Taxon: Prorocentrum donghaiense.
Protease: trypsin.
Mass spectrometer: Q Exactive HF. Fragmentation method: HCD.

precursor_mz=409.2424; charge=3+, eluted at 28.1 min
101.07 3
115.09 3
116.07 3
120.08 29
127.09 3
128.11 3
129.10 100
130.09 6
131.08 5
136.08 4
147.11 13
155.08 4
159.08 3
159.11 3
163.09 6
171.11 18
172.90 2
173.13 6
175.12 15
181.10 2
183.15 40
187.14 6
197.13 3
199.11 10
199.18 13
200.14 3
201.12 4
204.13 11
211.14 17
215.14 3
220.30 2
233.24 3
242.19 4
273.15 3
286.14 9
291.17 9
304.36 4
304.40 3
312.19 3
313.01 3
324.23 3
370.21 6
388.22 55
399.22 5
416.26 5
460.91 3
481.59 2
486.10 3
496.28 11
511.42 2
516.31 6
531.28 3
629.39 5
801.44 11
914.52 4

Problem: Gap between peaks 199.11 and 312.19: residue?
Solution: The separation is 113.08, consistent with leucine or isoleucine (L/I) at residue mass 113.08.

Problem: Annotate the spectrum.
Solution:
m/z 147.11: y1
m/z 204.13: y2
m/z 291.17: y3
m/z 388.22: y4
m/z 516.31: y5
m/z 629.39: y6
m/z 801.44: y8
m/z 199.11: b2
m/z 312.19: b3
m/z 129.10: y1-H2O
m/z 130.09: y1-NH3
m/z 273.15: y3-H2O
m/z 370.21: y4-H2O
m/z 181.10: b2-H2O
m/z 171.11: a2
m/z 324.23: internal PIL
m/z 399.22: internal ILGD

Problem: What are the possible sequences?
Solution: {"TPILGDLKPSGK": 0.99}

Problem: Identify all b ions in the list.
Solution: b2 and b3.